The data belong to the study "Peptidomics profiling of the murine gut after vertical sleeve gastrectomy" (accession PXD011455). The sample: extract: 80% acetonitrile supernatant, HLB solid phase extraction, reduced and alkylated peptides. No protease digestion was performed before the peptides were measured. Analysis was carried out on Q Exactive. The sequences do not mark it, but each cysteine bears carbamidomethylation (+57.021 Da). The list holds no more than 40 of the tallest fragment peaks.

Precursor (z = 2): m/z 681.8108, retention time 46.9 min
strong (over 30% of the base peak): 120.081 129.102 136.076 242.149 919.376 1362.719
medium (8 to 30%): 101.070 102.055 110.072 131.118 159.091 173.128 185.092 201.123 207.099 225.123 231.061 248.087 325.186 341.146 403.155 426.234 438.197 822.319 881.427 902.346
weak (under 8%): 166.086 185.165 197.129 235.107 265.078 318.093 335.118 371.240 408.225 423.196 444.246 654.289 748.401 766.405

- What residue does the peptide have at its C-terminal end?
  Aspartate, D.

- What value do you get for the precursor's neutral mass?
  The calculation (m/z − 1.00728) × 2 returns 1361.607 Da.

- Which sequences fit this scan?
  LQTTPPGADFSND (prob. 99%)

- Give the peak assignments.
  - immonium Q, 101.070
- immonium F, 120.081
- b2-NH3, 225.123
- y2-NH3, 231.061
- internal FS, 235.107
- b2, 242.149
- y2, 248.087
- y3-NH3, 318.093
- b3-H2O, 325.186
- y3, 335.118
- internal PGAD, 341.146
- b4-H2O, 426.234
- internal PPGAD, 438.197
- b4, 444.246
- b8-H2O, 748.401
- b8, 766.405
- y8, 822.319
- b9, 881.427
- y9-NH3, 902.346
- y9, 919.376

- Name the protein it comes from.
  Kallikrein 1-related peptidase b26 (Klk1b26, P36369), residues 108 to 120.